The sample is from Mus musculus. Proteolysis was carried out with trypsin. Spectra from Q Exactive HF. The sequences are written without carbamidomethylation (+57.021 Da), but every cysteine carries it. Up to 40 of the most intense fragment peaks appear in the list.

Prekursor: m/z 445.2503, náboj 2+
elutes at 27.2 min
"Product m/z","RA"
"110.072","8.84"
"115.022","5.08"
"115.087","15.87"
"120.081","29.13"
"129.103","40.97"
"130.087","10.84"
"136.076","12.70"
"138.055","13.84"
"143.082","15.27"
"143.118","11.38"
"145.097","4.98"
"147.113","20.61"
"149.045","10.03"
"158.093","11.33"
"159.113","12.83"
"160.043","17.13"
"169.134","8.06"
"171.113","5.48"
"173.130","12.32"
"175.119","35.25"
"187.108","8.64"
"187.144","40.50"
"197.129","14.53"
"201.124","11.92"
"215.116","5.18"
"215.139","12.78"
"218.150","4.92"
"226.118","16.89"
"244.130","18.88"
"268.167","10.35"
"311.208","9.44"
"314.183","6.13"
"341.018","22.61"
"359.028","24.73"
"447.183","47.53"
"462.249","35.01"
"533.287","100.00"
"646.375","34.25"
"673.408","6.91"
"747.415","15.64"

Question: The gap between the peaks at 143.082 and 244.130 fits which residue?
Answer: They sit 101.048 apart, and that matches threonine (T) (residue mass 101.048).

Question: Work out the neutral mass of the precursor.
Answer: Taking the proton mass 1.00728 off the m/z and then multiplying by 2 gives 888.486 Da.

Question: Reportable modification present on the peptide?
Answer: None to report.

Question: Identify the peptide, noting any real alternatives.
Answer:
  AATLAMVGR - 99%

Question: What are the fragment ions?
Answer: 533.287 [y5+] | 187.144 [internal TL-CO] | 175.119 [y1+] | 462.249 [y4+] | 646.375 [y6+] | 244.130 [b3+] | 226.118 [b3-H2O+] | 115.087 [a2+] | 747.415 [y7+] | 143.082 [b2+] | 197.129 [internal TL-H2O] | 215.139 [internal TL] | 158.093 [y1-NH3+] | 314.183 [y3-NH3+] | 215.116 [y2-NH3+]